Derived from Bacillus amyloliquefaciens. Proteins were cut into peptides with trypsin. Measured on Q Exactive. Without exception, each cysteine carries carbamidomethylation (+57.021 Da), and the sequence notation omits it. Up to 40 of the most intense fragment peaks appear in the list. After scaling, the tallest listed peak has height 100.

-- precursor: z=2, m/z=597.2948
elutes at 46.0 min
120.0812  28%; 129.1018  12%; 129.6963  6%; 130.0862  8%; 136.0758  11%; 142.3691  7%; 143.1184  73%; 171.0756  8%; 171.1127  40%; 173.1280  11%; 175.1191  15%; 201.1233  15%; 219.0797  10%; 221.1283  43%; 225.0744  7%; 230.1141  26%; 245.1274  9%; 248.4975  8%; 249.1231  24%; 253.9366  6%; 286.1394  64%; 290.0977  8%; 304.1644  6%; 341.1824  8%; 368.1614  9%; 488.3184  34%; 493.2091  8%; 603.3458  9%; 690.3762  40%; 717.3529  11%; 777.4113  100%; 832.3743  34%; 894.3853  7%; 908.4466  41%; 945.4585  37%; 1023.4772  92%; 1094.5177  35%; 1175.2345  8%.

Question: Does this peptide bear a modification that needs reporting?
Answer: No modification to report.

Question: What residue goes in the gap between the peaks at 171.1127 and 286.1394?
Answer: Here the gap is 115.0267, a match for aspartate (D) with its residue mass of 115.0269.

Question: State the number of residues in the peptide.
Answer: 11 residues.

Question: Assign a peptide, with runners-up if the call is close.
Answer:
1. VADMSSDILSR (99%)

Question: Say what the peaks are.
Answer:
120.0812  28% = ?; 129.1018  12% = ?; 129.6963  6% = ?; 130.0862  8% = ?; 136.0758  11% = ?; 142.3691  7% = ?; 143.1184  73% = a2; 171.0756  8% = ?; 171.1127  40% = b2; 173.1280  11% = int. LS-CO; 175.1191  15% = y1; 201.1233  15% = int. LS; 219.0797  10% = int. MS; 221.1283  43% = ?; 225.0744  7% = ?; 230.1141  26% = ?; 245.1274  9% = y2-NH3; 248.4975  8% = ?; 249.1231  24% = ?; 253.9366  6% = ?; 286.1394  64% = b3; 290.0977  8% = int. SSD; 304.1644  6% = ?; 341.1824  8% = ?; 368.1614  9% = ?; 488.3184  34% = y4; 493.2091  8% = ?; 603.3458  9% = y5; 690.3762  40% = y6; 717.3529  11% = ?; 777.4113  100% = y7; 832.3743  34% = ?; 894.3853  7% = ?; 908.4466  41% = y8; 945.4585  37% = ?; 1023.4772  92% = y9; 1094.5177  35% = y10; 1175.2345  8% = ?.

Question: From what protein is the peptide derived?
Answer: Phosphoserine aminotransferase (serC, A0AAP4DII0), residues 168 to 178.

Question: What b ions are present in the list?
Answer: b2 and b3.